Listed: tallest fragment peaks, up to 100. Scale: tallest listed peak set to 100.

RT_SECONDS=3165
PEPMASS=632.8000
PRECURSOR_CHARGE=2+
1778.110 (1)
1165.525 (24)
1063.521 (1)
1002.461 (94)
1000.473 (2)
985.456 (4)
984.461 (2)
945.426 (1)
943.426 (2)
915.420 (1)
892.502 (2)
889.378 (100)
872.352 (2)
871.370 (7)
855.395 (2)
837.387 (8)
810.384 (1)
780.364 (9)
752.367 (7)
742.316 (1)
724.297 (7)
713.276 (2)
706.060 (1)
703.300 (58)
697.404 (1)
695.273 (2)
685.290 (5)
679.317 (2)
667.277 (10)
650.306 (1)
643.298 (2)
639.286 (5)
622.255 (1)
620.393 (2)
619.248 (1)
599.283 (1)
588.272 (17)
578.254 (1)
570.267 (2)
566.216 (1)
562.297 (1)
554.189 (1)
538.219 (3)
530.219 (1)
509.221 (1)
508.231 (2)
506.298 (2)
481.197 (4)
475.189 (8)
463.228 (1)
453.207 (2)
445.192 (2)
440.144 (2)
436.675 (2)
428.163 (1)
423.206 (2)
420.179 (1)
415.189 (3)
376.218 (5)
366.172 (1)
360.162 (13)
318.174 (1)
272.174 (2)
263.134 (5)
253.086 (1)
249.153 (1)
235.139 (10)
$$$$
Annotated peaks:
360.162 y3 +HGF
475.189 y4 +D
588.272 y5 +L
703.300 y6 +D
889.378 y7 +W
445.192 y7^2+
1002.461 y8 +L
1165.525 y9 +Y
263.134 b2 +VY
376.218 b3 +L
562.297 b4 +W
570.267 y5-18
685.290 y6-18
871.370 y7-18
984.461 y8-18
235.139 a2
253.086 internal DH
366.172 internal LDH
415.189 internal LWD
463.228 internal YLW
481.197 internal DLDH
530.219 internal WDLD
578.254 internal YLWD
Likeliest peptide: VYLWDLDHGF
ID confidence: very high, 99%
Alternatives: none in contention
Mods: none | Chemical formula: C62H81N13O16 | Theoretical neutral mass: 1263.5924 Da | Share of listed intensity explained: 77% | Bond coverage: 7 of 9 | From protein: F-actin-capping protein subunit beta (CAPZB, P47756) | Residues: 119-128 | Residues whose order the peaks leave open: H8-F10

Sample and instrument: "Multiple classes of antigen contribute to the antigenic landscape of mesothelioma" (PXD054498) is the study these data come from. Organism(s): Homo sapiens. Sample details: material: pleural effusion cells; clinical group: epithelioid malignant pleural mesothelioma; extract: HLA class I peptides (W6/32 immunoprecipitation). Digestion: none; peptides measured without protease treatment. The instrument was Bruker Daltonics timsTOF series.